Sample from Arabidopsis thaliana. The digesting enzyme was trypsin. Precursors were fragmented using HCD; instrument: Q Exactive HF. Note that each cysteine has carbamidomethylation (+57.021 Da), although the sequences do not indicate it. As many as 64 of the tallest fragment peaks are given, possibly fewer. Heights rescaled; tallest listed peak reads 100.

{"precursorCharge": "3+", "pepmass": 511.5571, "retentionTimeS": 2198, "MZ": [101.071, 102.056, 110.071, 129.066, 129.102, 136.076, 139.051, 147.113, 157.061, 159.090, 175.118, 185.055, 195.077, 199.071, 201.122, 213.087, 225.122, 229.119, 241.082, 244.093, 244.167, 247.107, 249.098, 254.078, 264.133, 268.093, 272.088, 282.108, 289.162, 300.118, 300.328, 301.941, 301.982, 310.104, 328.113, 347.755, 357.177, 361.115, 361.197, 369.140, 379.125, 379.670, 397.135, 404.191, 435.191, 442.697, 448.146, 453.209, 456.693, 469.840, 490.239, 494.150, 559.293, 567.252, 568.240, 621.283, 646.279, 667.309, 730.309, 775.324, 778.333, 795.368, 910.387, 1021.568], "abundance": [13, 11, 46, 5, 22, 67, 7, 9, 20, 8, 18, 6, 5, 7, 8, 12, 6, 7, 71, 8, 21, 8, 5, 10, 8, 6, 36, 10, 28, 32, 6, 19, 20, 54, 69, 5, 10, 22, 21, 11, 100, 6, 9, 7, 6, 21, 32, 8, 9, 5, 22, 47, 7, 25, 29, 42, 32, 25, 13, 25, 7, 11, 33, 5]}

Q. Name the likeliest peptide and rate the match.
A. ATSRDDEHMEWR
Certainty: 0.99

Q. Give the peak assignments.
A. immonium E (102.056) | immonium H (110.071) | immonium W (159.090) | y1 (175.118) | y2 (361.197) | y5 2+ (379.670) | y6-H2O 2+ (435.191) | b8 2+ (456.693) | y3 (490.239) | y4 (621.283) | b6 (646.279) | b7 (775.324)

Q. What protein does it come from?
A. Polyadenylation and cleavage factor homolog 4 (PCFS4, Q0WPF2), residues 287 to 298.